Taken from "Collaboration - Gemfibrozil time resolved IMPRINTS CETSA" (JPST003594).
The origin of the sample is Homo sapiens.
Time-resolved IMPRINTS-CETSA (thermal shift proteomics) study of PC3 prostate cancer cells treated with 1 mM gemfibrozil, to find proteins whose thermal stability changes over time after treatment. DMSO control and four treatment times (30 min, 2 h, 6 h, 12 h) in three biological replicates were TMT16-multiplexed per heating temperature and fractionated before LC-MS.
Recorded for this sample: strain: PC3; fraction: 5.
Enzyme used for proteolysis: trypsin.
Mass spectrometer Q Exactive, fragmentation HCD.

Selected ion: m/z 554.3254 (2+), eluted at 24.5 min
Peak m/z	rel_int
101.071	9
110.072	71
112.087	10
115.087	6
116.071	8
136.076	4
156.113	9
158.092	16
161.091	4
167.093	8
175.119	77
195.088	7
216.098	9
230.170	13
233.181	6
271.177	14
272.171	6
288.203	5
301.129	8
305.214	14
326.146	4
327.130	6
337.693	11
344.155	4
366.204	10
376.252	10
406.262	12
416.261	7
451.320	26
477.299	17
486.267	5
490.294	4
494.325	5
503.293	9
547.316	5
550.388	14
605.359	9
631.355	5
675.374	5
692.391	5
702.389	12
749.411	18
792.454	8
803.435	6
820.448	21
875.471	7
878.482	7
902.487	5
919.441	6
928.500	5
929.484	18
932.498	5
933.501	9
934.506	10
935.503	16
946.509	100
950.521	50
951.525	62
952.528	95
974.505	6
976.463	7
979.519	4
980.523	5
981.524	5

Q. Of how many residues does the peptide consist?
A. 8 amino acid residues.

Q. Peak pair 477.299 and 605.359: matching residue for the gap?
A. The match is glutamine (Q): gap 128.060, residue mass 128.059.

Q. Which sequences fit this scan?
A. [TMTpro]-TAQSGALR
Certainty: 0.99

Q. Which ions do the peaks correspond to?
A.
immonium Q	101.07
immonium R-NH3	112.09
y1-NH3	158.09
y1	175.12
internal-SGA	216.10
y2-NH3	271.18
y2	288.20
tag ion	305.21
internal-AQSG	344.16
b1	406.26
y4	416.26
b2	477.30
y5-NH3	486.27
y5	503.29
b3	605.36
y6	631.36
b4	692.39
y7	702.39
b5	749.41
a6	792.45
b6	820.45

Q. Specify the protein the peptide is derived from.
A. Alpha-taxilin (TXLNA, P40222), residues 62 to 69.

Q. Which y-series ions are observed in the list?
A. y1, y2, y4, y5, y6 and y7.